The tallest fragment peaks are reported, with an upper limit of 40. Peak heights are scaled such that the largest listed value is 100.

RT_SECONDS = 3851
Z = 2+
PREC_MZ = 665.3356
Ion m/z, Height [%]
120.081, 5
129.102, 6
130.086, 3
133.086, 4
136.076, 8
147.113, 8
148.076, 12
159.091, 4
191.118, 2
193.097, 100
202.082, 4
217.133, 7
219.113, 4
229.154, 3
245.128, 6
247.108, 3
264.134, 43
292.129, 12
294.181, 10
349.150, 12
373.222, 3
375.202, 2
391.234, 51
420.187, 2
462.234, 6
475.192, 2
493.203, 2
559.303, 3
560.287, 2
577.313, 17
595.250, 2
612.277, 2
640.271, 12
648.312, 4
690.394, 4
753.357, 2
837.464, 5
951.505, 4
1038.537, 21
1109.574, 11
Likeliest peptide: (+57.02)-YASNFLWPFK (90%)
PTMs: carbamidomethylation on the N-terminus | Elemental formula: C67H88N14O15 | Share of listed intensity explained: 92% | Backbone bonds with an ion: 9 of 9 | From protein: Large ribosomal subunit protein uL30 (RpL7, P32100) | Location: 207-216 | Protein's organism: Drosophila melanogaster | Precursor neutral mass: 1328.657 Da | Stretches of unproven order: none
Fragment matches: 120.081 immonium F | 129.102 y1-H2O | 130.086 y1-NH3 | 136.076 immonium Y | 147.113 y1 | 159.091 immonium W | 193.097 a1 | 202.082 SN internal | 217.133 PF-CO internal | 245.128 PF internal | 264.134 a2 | 292.129 b2 | 294.181 y2 | 349.150 SNF internal | 373.222 y3-H2O | 375.202 NFL internal | 391.234 y3 | 420.187 ASNF internal | 462.234 SNFL internal | 475.192 b4-H2O | 493.203 b4 | 559.303 y4-H2O | 560.287 y4-NH3 | 577.313 y4 | 612.277 a5 | 640.271 b5 | 690.394 y5 | 753.357 b6 | 837.464 y6 | 951.505 y7 | 1038.537 y8 | 1109.574 y9

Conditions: Material from Drosophila melanogaster was analysed. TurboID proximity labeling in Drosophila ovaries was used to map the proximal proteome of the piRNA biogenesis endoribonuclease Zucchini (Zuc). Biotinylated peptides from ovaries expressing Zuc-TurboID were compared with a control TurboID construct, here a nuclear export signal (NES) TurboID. Conditions of this sample: material: ovary; extract: streptavidin-enriched biotinylated peptides. Digestion: trypsin. Spectra from Orbitrap Eclipse, fragmentation method HCD.